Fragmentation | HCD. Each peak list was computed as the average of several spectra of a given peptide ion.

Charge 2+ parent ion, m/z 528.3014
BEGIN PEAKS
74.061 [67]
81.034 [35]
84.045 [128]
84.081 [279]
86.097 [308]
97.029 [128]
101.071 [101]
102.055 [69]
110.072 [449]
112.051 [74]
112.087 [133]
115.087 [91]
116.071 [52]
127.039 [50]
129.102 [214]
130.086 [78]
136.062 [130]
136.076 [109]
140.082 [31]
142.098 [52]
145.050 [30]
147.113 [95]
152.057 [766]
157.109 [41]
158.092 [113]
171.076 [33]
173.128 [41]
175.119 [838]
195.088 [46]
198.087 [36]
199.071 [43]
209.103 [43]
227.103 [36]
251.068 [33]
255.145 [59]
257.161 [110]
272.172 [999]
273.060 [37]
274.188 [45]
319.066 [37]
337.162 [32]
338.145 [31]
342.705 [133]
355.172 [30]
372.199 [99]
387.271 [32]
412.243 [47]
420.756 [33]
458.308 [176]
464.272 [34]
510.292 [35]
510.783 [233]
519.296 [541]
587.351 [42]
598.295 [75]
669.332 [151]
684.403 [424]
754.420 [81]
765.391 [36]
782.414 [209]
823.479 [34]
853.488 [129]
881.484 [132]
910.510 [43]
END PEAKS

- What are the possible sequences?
  QSRPEAIVR (prob. 99%)

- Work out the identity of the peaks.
  175.119 is y1, 274.188 is y2, 387.271 is y3, 458.308 is y4, 587.351 is y5, 684.403 is y6, 342.705 is y6²⁺, 420.756 is y7²⁺, 464.272 is y8²⁺, 372.199 is b3, 598.295 is b5, 669.332 is b6, 782.414 is b7, 881.484 is b8, 157.109 is y1-H2O, 158.092 is y1-NH3, 257.161 is y2-NH3, 823.479 is y7-NH3, 412.243 is y7-NH3²⁺, 910.510 is y8-NH3, 198.087 is b2-H2O, 199.071 is b2-NH3, 355.172 is b3-NH3, 765.391 is b7-NH3, 101.071 is a1, 754.420 is a7, 853.488 is a8, 519.296 is p-H2O²⁺, 227.103 is internal PE, 510.292 is internal PEAIV, 84.045 is imm E-H2O, 86.097 is imm L/I, 102.055 is imm E, 112.087 is imm R-NH3

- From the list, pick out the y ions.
  y1, y2, y3, y4, y5, y6, y7 and y8.

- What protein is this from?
  Uncharacterized tRNA/rRNA methyltransferase YfiF (yfiF, P0AGJ5), residues 121 to 129.

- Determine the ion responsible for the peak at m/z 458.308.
  The ion y4 gives the peak at m/z 458.308; it corresponds to the last 4 residues (AIVR), charge 1+.